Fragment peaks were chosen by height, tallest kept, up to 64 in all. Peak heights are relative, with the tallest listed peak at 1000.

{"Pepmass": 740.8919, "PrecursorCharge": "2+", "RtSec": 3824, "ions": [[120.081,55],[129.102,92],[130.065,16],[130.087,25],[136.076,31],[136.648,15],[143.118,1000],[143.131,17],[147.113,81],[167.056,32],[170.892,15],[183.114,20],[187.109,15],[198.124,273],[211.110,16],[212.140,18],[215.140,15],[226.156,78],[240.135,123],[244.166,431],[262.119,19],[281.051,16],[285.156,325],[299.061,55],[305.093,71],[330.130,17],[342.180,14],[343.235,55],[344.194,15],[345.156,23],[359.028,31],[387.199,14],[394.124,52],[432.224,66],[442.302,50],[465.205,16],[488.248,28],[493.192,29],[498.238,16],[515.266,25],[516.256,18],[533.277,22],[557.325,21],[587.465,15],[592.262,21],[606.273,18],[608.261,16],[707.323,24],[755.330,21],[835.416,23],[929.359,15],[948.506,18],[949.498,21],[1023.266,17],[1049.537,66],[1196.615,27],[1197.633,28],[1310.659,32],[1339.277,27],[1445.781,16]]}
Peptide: [Carbamidomethyl]-INFTLYDDVVPK (prob. 90%)
Formula: C69H105N15O21; Error: +5.6 ppm; Bond coverage: 10 of 11; Organism: Sordaria macrospora; Precursor neutral mass: 1479.769 Da; Order taken from the database: Y6-D7
Peak identities: {"a1": 143.118, "y2": 244.166, "b2": 285.156, "y1-H2O": 129.102, "y1": 147.113, "y2-H2O": 226.156, "b3": 432.224, "y9": 1049.537, "immonium F": 120.081, "y3": 343.235, "YDD internal": 394.124, "y4": 442.302, "y11": 1310.659, "immonium Y": 136.076, "YDDV internal": 493.192, "y10": 1196.615, "b4-H2O": 515.266, "y1-NH3": 130.087, "y7": 835.416, "b4": 533.277, "y5": 557.325, "NF internal": 262.119, "y8": 948.506, "DDV internal": 330.130, "TL internal": 215.140}

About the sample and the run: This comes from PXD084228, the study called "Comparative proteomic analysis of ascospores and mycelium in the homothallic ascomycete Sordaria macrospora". Organism of origin: Sordaria macrospora. Recorded for this sample: genotype: wild type; medium: SWG medium. Peptides were produced with trypsin as the protease. Tandem mass spectra were obtained on Q Exactive HF by means of HCD fragmentation.